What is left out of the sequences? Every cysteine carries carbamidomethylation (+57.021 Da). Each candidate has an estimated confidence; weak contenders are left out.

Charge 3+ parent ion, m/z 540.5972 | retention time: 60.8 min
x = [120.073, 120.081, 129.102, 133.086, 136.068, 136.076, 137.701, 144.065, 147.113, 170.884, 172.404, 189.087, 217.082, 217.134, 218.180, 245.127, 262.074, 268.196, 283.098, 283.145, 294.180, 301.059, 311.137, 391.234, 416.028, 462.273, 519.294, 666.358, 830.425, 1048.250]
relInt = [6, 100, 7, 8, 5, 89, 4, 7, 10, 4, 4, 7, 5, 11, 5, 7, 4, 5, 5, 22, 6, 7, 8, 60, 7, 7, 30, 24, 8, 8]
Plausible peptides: {"DTEQAFVYFGAPFK": 0.99}
Chemical formula: C78H106N16O22
Mass error: +1.9 ppm
Backbone bonds with an ion: 7 of 13
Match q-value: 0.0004
Protein's organism: Helicobacter pylori
Order not fixed by the main ion series: D1-T2, E3-Y8
Fragment matches:
y1: 147.113
y2: 294.180
y3: 391.234
y4: 462.273
y5: 519.294
y6: 666.358
b2: 217.082
y1-H2O: 129.102
a2: 189.087
internal-PF-CO: 217.134
internal-PF: 245.127
internal-YF-CO: 283.145
internal-YF: 311.137
F immonium: 120.081
Y immonium: 136.076

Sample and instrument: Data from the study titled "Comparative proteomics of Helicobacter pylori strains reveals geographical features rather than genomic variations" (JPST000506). Conditions of this sample: organism: Helicobacter pylori. The digestion used trypsin.